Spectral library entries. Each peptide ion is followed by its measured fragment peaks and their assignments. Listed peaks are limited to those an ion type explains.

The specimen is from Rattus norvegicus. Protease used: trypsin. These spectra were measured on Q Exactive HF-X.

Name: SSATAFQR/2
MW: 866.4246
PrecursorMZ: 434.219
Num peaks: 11
228.100 36 b3-H2O
286.150 20 y2-NH3
303.180 20 y2
425.210 7 parent-H2O(2+)
450.250 54 y3
504.260 11 y4-NH3
521.280 89 y4
622.330 100 y5
675.350 16 y6-H2O
693.370 92 y6
780.400 10 y7
P(correct): 99%

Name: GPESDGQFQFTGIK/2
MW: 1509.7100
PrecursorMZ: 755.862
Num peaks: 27
217.080 22 internal ES
227.100 47 internal PE
256.130 38 a3
260.200 19 y2
266.110 28 b3-H2O
284.120 88 b3
317.220 64 y3
343.160 25 a4
371.160 23 b4
418.260 80 y4
429.160 23 internal PESD
468.170 24 b5-H2O
486.180 34 b5
565.330 85 y5
671.260 12 b7
676.370 23 y6-NH3
693.390 35 y6
727.340 14 y13(2+)
840.460 75 y7
951.480 13 y8-NH3
968.520 21 y8
1008.500 18 y9-NH3
1025.540 96 y9
1140.570 63 y10
1209.580 12 y11-H2O
1227.600 100 y11
1356.640 34 y12
P(correct): 99%

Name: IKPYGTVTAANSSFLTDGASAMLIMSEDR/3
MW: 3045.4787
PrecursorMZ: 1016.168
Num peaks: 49
215.140 7 internal LT
217.080 7 internal TD
235.110 5 internal SF
242.190 18 b2
244.130 5 internal TAA
261.160 7 internal FL
273.120 9 y2-NH3
290.150 23 y2
345.140 4 internal TDGA
358.170 5 internal TAAN
401.180 10 y3-H2O
419.190 22 y3
489.200 7 y4-NH3
506.220 51 y4
518.260 14 internal PYGTV
636.830 5 b13-H2O(2+)
637.260 77 y5
710.860 5 b14-NH3(2+)
719.370 6 b14(2+)
750.350 68 y6
759.450 10 b7
860.480 5 b8
863.430 54 y7
875.430 12 b17-NH3(2+)
912.460 5 b18(2+)
931.520 9 b9
994.470 64 y8
1002.560 13 b10
1065.500 56 y9
1116.600 8 b11
1135.530 4 y10-NH3
1152.540 100 y10
1203.630 6 b12
1223.580 24 y11
1263.590 5 y12-NH3
1272.660 9 b13-H2O
1280.600 62 y12
1290.670 9 b13
1377.610 5 y13-H2O
1395.630 44 y13
1419.710 6 b14-H2O
1420.710 7 b14-NH3
1437.740 14 b14
1478.690 7 y14-H2O
1496.680 59 y14
1550.810 9 b15
1591.740 5 y15-H2O
1609.760 20 y15
1756.810 6 y16
P(correct): 99%

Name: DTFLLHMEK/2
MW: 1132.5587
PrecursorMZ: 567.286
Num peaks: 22
217.080 49 b2
258.140 19 y2-H2O
276.160 18 y2
346.140 82 b3-H2O
364.150 35 b3
380.140 18 internal HME-H2O
382.190 32 internal LHM
389.180 5 y3-H2O
398.150 19 internal HME
407.200 69 y3
459.250 21 y7(2+)
477.230 10 b4
495.270 16 internal LLHM
509.770 5 y8(2+)
511.230 19 internal LHME
511.300 11 internal FLLH
526.240 13 y4-H2O
544.250 99 y4
657.340 100 y5
727.370 9 b6
770.420 81 y6
917.490 53 y7
P(correct): 99%

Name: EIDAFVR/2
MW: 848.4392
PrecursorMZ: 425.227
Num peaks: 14
215.140 52 a2
225.120 22 b2-H2O
243.130 3 b2
257.160 13 y2-NH3
274.190 25 y2
334.140 12 internal DAF
340.150 21 b3-H2O
358.160 8 b3
411.180 3 b4-H2O
421.260 47 y3
492.290 55 y4
589.300 4 y5-H2O
590.290 5 y5-NH3
607.320 100 y5
P(correct): 90%